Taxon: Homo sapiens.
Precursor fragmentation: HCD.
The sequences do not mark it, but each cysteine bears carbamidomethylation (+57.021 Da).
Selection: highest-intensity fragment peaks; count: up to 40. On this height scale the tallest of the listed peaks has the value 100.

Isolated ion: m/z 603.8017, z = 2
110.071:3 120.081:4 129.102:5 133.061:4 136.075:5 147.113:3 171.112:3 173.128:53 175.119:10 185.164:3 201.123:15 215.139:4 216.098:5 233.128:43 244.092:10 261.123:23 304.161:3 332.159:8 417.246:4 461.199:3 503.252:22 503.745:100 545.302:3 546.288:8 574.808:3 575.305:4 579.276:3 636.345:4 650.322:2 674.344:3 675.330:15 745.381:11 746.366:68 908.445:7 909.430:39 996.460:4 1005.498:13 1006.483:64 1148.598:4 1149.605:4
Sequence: TVPYAEQ[Deamidated]LER - firm, 99%
PTMs: deamidation on Q7; Formula: C53H83N13O19; Mass error: -3.3 ppm; Bond coverage: 8 of 9; Source protein: tRNA (uracil-5-)-methyltransferase homolog A (TRMT2A, Q8IZ69); Residues: 177-186; Species: Homo sapiens
Fragment ions: 136.075 is Imm-Y, 173.128 is a2, 175.119 is y1, 201.123 is b2, 233.128 is PY-CO internal, 261.123 is PY internal, 304.161 is y2, 332.159 is PYA internal, 417.246 is y3, 503.745 is y8^2+, 546.288 is y4, 675.330 is y5, 746.366 is y6, 909.430 is y7, 1006.483 is y8